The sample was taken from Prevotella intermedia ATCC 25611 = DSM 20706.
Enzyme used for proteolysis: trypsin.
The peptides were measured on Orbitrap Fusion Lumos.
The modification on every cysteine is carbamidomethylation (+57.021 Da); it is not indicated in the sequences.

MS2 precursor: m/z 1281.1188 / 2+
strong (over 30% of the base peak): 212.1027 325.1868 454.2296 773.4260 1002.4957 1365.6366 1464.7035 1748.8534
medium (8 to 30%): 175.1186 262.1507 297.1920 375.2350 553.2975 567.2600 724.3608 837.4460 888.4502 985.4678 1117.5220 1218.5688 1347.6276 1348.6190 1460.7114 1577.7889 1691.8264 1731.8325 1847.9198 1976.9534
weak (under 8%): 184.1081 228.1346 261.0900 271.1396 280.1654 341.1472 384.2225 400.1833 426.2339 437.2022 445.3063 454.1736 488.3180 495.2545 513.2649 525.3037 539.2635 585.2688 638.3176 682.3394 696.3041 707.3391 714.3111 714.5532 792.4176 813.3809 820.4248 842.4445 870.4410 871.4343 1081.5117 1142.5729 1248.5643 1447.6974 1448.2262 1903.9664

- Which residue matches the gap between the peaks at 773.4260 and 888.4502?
  A difference of 115.0242 is observed; it matches asparagine (N) with deamidation, residue mass 115.0269.

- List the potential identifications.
  EMPNIEVGNLVFTDNN[Deamidated]GNNILSR
Estimated confidence: firm

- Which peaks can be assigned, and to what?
  y7 (773.43), y12 (1365.64), PN internal (212.10), PNIE internal (454.23), y16 (1748.85), y9 (1002.50), y13 (1464.70), PNI internal (325.19), y11 (1218.57), y10 (1117.52), b5-H2O (567.26), y8 (888.45), y17 (1847.92), PNIEV internal (553.30), y3 (375.24), y18 (1976.95), y2 (262.15), y15 (1691.83), y14 (1577.79), y12-NH3 (1348.62), y12-H2O (1347.63), y16-NH3 (1731.83), y1 (175.12), y9-NH3 (985.47), b7 (813.38), b5 (585.27), b4-H2O (454.17), PN-CO internal (184.11), y8-H2O (870.44), b6-H2O (696.30), y4 (488.32), b6 (714.31), VGN internal (271.14), b2 (261.09), NI internal (228.13), EVGN internal (400.18), VGNL internal (384.22)